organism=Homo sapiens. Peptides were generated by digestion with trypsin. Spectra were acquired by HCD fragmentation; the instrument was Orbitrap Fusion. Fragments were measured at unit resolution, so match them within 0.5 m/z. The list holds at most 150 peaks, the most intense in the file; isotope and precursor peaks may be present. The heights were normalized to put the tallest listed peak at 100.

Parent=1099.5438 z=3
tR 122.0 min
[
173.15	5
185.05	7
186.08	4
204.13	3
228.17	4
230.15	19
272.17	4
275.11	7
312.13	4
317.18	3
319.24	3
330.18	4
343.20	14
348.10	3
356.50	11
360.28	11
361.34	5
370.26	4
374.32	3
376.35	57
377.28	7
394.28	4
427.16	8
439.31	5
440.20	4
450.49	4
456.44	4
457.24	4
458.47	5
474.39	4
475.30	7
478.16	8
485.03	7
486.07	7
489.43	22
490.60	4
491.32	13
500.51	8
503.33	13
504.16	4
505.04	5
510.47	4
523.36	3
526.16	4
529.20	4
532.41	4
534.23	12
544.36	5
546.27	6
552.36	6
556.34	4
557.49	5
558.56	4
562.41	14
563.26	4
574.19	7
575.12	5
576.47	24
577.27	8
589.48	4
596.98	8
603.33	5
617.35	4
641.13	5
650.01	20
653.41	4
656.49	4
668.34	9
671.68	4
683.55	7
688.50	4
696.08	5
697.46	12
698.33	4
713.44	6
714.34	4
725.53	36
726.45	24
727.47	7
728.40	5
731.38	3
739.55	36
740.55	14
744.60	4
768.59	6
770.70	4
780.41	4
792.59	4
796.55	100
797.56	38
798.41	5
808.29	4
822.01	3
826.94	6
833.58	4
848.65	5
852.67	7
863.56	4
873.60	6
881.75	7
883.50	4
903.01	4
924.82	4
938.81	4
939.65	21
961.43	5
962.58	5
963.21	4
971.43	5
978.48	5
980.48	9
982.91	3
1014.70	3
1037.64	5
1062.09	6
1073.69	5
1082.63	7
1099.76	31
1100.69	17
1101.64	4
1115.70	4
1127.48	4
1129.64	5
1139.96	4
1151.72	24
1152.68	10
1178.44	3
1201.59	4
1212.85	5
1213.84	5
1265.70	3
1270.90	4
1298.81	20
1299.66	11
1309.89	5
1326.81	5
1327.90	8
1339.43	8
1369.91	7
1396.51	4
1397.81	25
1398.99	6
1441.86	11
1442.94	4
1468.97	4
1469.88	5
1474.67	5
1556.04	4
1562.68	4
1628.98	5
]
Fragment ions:
y1 +K[TMT6plex] 376.35
y2 +L 489.43
y3 +S 576.47
y4 +Y 739.55
y5 +I 852.67
y5(2+) 427.16
y6 +S 939.65
y8 +IC[Carbamidomethyl] 1212.85
y9 +N 1326.81
y10 +D 1441.86
y17(2+) 1073.69
b2 +[TMT6plex]-TC[Carbamidomethyl] 491.32
b3 +A 562.41
b4 +Y 725.53
b5 +A 796.55
b7 +PS 980.48
b8 +G 1037.64
b9 +N 1151.72
b10 +F 1298.81
b10(2+) 650.01
b11 +V 1397.81
b3-H2O 544.36
a4 697.46
y1 M+1 377.28
y2 M+1 490.60
b3 M+1 563.26
y3 M+1 577.27
y4 M+1 740.55
b5 M+1 797.56
b9 M+1 1152.68
y8 M+1 1213.84
b10 M+1 1299.66
b11 M+1 1398.99
y10 M+1 1442.94
Matches:
1) [TMT6plex]-TC[Carbamidomethyl]AYAPSGNFVAC[Carbamidomethyl]GGLDNIC[Carbamidomethyl]SIYSLK[TMT6plex] (99%)
Modified residues: a TMT 6/10/11-plex tag on the N-terminus, carbamidomethylation on C2, carbamidomethylation on C13, carbamidomethylation on C20 and a TMT 6/10/11-plex tag on K26
Theoretical neutral mass: 3295.6081 Da
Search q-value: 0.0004
Organism: Homo sapiens
Neutral mass: 3295.610 Da
Order not fixed by the main ion series: T1-C2, P6-S7, A12-L16, I19-C20